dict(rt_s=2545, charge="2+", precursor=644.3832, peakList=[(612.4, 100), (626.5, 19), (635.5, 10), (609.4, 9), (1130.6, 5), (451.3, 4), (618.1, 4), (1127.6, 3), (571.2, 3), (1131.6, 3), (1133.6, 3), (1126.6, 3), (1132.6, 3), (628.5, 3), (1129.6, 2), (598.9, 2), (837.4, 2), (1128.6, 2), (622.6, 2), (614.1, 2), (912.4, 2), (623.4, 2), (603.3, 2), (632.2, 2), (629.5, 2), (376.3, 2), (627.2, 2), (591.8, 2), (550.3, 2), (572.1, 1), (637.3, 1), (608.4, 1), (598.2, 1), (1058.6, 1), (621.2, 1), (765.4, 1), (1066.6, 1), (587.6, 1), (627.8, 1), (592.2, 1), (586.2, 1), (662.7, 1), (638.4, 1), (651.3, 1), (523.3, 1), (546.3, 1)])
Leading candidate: [TMTpro]-AM[Oxidation]GASVK[TMTpro]
Conf.: 0.90
Precursor error: +0.4 ppm
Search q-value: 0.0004
Source protein: Small secreted protein (KY5_4363, A0A291QCF2)
Position in protein: 91-97
Measured neutral mass: 1286.752 Da
Residues the ladder does not order: A1-V6
Fragment matches:
y1 451.3
precursor-H2O++ 635.5

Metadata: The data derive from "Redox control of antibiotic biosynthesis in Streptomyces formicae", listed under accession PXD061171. Taxon: Streptomyces formicae. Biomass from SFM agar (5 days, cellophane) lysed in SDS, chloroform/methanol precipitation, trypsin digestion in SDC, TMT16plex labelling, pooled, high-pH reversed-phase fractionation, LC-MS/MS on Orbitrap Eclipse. Sample details: material: whole-cell biomass; medium: SFM agar; time: 5 days growth. Enzyme: trypsin. Measured on Orbitrap Eclipse (CID). The fragment scans are low resolution (about ±0.5 m/z).